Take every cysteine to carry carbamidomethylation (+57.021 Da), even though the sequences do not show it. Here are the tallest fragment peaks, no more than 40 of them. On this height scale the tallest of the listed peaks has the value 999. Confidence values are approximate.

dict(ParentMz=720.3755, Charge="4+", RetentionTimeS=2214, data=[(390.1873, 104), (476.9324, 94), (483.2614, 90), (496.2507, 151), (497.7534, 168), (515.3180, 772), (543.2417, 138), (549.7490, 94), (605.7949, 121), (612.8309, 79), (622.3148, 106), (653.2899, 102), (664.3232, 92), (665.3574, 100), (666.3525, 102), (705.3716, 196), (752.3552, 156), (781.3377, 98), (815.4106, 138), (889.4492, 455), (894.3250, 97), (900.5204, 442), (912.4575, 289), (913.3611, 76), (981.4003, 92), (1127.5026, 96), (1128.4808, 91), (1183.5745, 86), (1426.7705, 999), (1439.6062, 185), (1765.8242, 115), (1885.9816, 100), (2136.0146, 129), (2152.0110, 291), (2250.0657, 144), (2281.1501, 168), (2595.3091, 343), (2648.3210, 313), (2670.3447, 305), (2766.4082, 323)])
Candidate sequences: {"LVADTVHEQMSQLPPTTRPFDPITGK": "60%", "something else": "40%"}
Observed mass: 2877.473 Da
Interpreted peaks:
515.32: y5
665.36: y12++
705.37: y13-NH3++
815.41: b15-NH3++
889.45: y24+++
1426.77: y13
1885.98: y17
2595.31: y23
2648.32: y24-H2O

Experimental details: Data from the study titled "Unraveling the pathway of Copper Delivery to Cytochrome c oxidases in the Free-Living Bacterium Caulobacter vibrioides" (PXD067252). Sample from Caulobacter vibrioides NA1000. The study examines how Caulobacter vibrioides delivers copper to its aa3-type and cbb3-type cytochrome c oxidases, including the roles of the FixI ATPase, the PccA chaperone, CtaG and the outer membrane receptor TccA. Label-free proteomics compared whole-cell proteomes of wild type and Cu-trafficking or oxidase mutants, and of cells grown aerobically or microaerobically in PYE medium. Sample conditions: strain: NA1000; material: whole cells. The digest was prepared with trypsin. Data acquired on timsTOF Pro.